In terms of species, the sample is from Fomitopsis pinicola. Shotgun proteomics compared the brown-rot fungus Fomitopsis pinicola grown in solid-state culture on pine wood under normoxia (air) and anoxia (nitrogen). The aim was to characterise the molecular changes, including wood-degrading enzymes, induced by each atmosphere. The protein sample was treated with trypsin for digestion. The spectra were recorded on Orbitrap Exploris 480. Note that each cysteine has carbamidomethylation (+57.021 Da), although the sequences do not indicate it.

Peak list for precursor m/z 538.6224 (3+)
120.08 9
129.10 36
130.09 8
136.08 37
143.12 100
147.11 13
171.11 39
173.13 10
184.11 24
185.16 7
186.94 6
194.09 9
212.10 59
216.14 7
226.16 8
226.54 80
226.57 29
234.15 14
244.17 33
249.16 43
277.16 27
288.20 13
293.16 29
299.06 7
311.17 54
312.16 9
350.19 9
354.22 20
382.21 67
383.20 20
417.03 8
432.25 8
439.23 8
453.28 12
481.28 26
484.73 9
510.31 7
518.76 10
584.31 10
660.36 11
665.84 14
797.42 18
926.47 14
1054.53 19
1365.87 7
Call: AVLYIQEHVESTPK
ID confidence: 99%
Mods: none; Elemental formula: C73H116N18O23; Theoretical neutral mass: 1612.8461 Da; Precursor mass error: -0.4 ppm; Bonds covered: 10 of 13; Precursor neutral mass: 1612.845 Da; Order not fixed by the main ion series: A1-V2, V9-E10, S11-T12
Ions assigned:
y1	147.11
y2	244.17
y4	432.25
y6	660.36
y7	797.42
y8	926.47
y9	1054.53
y10++	584.31
y11++	665.84
b2	171.11
y1-H2O	129.10
y1-NH3	130.09
y2-H2O	226.16
y9-H2O++	518.76
a2	143.12
immonium Y	136.08